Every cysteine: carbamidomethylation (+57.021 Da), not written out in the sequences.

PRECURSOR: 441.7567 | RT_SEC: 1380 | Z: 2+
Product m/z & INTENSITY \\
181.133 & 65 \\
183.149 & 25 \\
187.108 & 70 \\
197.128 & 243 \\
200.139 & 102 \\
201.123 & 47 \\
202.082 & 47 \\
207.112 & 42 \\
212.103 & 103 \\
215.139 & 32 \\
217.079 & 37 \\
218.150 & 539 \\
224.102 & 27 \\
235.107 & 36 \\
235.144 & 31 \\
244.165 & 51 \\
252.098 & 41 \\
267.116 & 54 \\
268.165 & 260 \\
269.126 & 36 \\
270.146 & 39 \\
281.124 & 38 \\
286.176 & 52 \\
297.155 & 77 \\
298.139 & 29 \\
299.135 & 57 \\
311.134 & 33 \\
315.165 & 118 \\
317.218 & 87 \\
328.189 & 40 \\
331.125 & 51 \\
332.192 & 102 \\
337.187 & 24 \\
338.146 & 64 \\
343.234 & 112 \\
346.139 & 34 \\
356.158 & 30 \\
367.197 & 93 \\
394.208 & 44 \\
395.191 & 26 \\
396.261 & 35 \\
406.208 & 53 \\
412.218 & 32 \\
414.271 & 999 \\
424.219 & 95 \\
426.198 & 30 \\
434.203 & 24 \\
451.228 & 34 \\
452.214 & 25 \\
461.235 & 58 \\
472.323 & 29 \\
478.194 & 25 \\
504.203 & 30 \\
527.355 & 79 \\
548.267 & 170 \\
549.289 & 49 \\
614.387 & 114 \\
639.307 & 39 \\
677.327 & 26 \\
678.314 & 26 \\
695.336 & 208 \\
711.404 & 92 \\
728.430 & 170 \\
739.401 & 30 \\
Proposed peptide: GPNSIPVAK (99%)
Modified residues: none
Error: +2.0 ppm
Intensity explained: 63%
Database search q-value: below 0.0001
Ion assignments:
197.128: int. PV
200.139: y2-H2O
201.123: y2-NH3
202.082: int. NS
212.103: int. PN
218.150: y2
252.098: b3-NH3
268.165: int. PVA
269.126: b3
281.124: int. PNS-H2O
297.155: int. NSI-H2O
299.135: int. PNS
315.165: int. NSI
317.218: y3
338.146: b4-H2O
356.158: b4
396.261: y4-H2O
412.218: int. PNSI
414.271: y4
451.228: b5-H2O
452.214: b5-NH3
527.355: y5
614.387: y6
711.404: y7-NH3
728.430: y7

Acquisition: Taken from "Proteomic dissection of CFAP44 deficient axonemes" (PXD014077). Derived from Leishmania mexicana MHOM/GT/2001/U1103. Experimental condition: strain: MHOM/GT/2001/U1103 Cas9 T7; material: flagellar skeletons (axonemes) of promastigotes; genotype: parental (Cas9 T7); extract: detergent- and salt-insoluble flagellar skeleton fraction. Proteins were cut into peptides with trypsin. Which instrument and fragmentation? Q Exactive and HCD.